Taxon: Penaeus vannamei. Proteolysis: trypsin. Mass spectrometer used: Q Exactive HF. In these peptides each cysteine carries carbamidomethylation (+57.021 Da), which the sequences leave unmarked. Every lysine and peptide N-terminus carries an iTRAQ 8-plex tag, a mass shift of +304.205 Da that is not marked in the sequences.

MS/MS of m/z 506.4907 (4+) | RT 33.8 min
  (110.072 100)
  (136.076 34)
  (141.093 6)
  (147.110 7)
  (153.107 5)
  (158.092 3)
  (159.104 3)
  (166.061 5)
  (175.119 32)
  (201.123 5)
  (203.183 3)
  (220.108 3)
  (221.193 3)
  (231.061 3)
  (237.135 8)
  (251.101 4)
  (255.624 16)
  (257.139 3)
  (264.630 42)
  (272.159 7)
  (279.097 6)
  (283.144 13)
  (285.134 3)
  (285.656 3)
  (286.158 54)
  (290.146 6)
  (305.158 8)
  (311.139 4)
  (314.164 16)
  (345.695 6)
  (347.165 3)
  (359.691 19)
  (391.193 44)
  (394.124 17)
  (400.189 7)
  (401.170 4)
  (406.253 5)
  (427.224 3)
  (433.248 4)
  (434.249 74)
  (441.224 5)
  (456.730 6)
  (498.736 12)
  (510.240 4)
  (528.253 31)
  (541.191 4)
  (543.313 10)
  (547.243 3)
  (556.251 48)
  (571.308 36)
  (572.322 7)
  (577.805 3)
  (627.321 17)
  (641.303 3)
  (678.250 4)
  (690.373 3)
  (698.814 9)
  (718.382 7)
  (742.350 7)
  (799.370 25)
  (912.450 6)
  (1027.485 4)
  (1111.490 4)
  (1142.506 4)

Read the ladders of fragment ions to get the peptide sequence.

Neutral mass 2021.934 Da (precursor m/z 506.4907, 4+).

y series, read from the C-terminus, starting from water plus a proton (19.018):
y1 175.119: +156.101 = R
y2 290.146: +115.027 = D
y3 391.193: +101.047 = T
y4 528.253: +137.060 = H
y5 627.321: +99.068 = V
y6 742.350: +115.029 = D
y7 799.370: +57.020 = G
y8 912.450: +113.080 = L/I
y9 1027.485: +115.035 = D
y10 1142.506: +115.021 = D
From the last y ion to the whole peptide (MH+): 880.43 = an unread stretch

b ions: N-terminus first, starting mass one proton (1.007):
b1 434.249: +433.242 = E with the terminal +304.21
b2 571.308: +137.059 = H
b3 718.382: +147.074 = F
b ion 1111.490: +393.108 = an unread stretch

From b 718.382, y 1142.506 and the neutral mass: 163.06 = Y

Peptide matched to the spectrum: EHFYDDLGDVHTDR, computed mass 2021.939 Da. The steps do not tell L from I, so the letters chosen there are not shown by the ladders.

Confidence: 0.99
Matched peaks: 110.072 imm(H), 136.076 imm(Y), 158.092 y1-NH3, 175.119 y1, 231.061 internal DD, 237.135 internal VH, 251.101 internal YD-CO, 255.624 y4-H2O 2+, 257.139 internal HF-CO, 264.630 y4 2+, 279.097 internal YD, 283.144 internal FY-CO, 285.134 internal HF, 286.158 b2 2+, 290.146 y2, 305.158 y5-H2O 2+, 311.139 internal FY, 314.164 y5 2+, 359.691 b3 2+, 391.193 y3, 394.124 internal YDD, 400.189 y7 2+, 406.253 a1, 434.249 b1, 441.224 b4 2+, 456.730 y8 2+, 498.736 b5 2+, 510.240 y4-H2O, 528.253 y4, 541.191 internal FYDD, 543.313 a2, 547.243 b6-H2O 2+, 556.251 b6 2+, 571.308 b2, 627.321 y5, 641.303 b8 2+, 698.814 b9 2+, 718.382 b3, 742.350 y6, 799.370 y7, 912.450 y8, 1027.485 y9, 1111.490 b6, 1142.506 y10